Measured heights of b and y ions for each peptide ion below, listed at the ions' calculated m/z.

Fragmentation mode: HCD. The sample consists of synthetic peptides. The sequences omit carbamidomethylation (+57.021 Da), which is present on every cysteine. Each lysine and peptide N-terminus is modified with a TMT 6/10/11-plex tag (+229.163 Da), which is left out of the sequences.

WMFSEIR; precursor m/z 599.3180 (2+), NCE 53
175.1190	999	y1
288.2030	529	y2
416.2495	639	b1
417.2456	110	y3
504.2776	30	y4
547.2900	390	b2
651.3461	20	y5
694.3584	110	b3
781.3904	40	b4
782.3865	20	y6

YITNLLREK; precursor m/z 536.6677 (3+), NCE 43
253.1628	70	y2++
331.2133	40	y3++
376.2757	649	y1
387.7554	70	y4++
393.2336	799	b1
444.2974	60	y5++
501.3189	80	y6++
505.3183	819	y2
506.3176	839	b2
551.8427	150	y7++
552.3423	200	b7++
607.3653	450	b3
608.3848	350	y8++
616.8636	30	b8++
661.4194	40	y3
721.4082	999	b4
774.5035	40	y4
834.4922	260	b5
947.5764	90	b6
1001.6305	50	y6
1102.6782	80	y7
1103.6775	40	b7
1215.7622	40	y8

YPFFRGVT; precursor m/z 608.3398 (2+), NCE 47
120.0655	70	y1
219.1339	20	y2
393.2336	999	b1
432.2565	60	y4
470.7657	70	b5++
490.2863	160	b2
499.2765	20	b6++
579.3250	60	y5
637.3547	519	b3
726.3933	60	y6
784.4232	110	b4
823.4461	210	y7
997.5457	40	b6